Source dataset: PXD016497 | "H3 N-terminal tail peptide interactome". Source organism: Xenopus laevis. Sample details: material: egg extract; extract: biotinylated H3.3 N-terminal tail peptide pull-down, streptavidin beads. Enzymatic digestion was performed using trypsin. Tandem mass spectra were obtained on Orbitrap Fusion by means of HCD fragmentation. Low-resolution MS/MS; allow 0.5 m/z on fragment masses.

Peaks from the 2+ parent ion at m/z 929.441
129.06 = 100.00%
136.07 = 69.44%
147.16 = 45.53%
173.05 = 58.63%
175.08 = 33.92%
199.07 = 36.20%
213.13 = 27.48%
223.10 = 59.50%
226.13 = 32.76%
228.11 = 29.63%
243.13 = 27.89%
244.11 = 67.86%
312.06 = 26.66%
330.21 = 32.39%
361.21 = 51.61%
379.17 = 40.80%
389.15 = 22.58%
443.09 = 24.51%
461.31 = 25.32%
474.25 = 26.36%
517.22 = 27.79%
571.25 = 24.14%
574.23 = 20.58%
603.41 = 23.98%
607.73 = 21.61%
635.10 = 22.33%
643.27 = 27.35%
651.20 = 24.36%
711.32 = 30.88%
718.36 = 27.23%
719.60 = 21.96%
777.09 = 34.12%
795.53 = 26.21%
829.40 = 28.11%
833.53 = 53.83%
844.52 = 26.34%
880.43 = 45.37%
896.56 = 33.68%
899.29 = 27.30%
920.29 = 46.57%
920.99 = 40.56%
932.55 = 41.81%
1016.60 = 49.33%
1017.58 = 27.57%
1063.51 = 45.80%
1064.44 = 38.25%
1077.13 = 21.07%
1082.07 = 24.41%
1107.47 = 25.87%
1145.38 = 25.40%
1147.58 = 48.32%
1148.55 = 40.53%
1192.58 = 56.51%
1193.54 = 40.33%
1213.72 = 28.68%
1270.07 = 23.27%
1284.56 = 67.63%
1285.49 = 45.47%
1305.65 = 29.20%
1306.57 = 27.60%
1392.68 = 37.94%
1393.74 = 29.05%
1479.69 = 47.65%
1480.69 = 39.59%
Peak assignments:
y1+ 147.16
y3+ 361.21
y4+ 474.25
y5+ 603.41
y6+ 718.36
y7+ 833.53
y8+ 932.55
y9+ 1063.51
y10+ 1192.58
y11+ 1305.65
y12+ 1392.68
y13+ 1479.69
b3+ 379.17
y1-H2O+ 129.06
y2-NH3+ 243.13
a2+ 223.10
y14-H2O++ or b7+ 795.53
precursor-H2O++ 920.29
imm Y 136.07
y9+ 13C 1064.44
y10+ 13C 1193.54
y11+ 13C 1306.57
y12+ 13C 1393.74
y13+ 13C 1480.69
Peptide call: SYQSSIEMVDDEITIK
How sure: high
Chemical formula: C79H128N18O31S | Calculated mass: 1856.8714 Da | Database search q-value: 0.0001 | Precursor neutral mass: 1856.867 Da | Order taken from the database: S1-Q3, T14-I15